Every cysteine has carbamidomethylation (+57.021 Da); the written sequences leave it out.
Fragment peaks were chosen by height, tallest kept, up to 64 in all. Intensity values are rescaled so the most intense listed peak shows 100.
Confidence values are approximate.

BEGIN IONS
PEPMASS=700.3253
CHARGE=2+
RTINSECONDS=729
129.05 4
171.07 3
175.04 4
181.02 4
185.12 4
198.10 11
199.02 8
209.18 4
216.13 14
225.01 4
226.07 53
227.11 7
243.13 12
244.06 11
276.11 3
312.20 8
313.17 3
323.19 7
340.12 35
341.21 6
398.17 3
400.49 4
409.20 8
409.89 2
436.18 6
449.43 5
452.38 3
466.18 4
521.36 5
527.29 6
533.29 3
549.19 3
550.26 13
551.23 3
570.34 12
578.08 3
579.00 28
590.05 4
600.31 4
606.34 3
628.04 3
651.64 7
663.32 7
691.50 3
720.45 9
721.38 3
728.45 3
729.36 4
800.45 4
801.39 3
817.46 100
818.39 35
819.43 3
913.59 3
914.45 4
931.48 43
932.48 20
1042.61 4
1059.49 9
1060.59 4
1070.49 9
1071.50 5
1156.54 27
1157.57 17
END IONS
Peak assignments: y(1) at 175.04; y(2) at 276.11; y(3) at 436.18; y(4) at 550.26; y(6) at 720.45; y(7) at 817.46; y(7)(2+) at 409.20; y(8) at 931.48; y(9) at 1059.49; y(10) at 1156.54; y(10)(2+) at 579.00; b(2) at 244.06; y(4)-17 at 533.29; y(7)-17 at 800.45; y(8)-17 at 914.45; b(2)-18 at 226.07; b(3)-18 at 323.19; a(2) at 216.13; p-18(2+) at 691.50; y(4) iso1 at 551.23; y(6) iso1 at 721.38; y(7) iso1 at 818.39; y(8) iso1 at 932.48; y(9) iso1 at 1060.59; y(10) iso1 at 1157.57
Putative IDs:
  NEPQNPGINCTR (prob. 99%)
Calculated monoisotopic mass: 1398.6310 Da | Matched intensity: 66% | Species: Sus scrofa | Neutral mass: 1398.636 Da

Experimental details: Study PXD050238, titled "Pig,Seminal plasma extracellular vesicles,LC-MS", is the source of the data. In terms of species, the sample is from Sus scrofa domesticus. Proteomics of seminal plasma extracellular vesicles from boars with extremely high or low sperm motility, to find protein biomarkers related to sperm motility. Twelve boars were studied, six per motility group. Conditions of this sample: strain: Yorkshire; material: seminal plasma extracellular vesicles; extract: ultracentrifugation-isolated vesicles, urea lysis, FASP trypsin digest. The digesting enzyme was trypsin. The peptide ions were fragmented by HCD; the mass spectrometer was Orbitrap Fusion. Expect fragment mass errors of up to 0.5 m/z.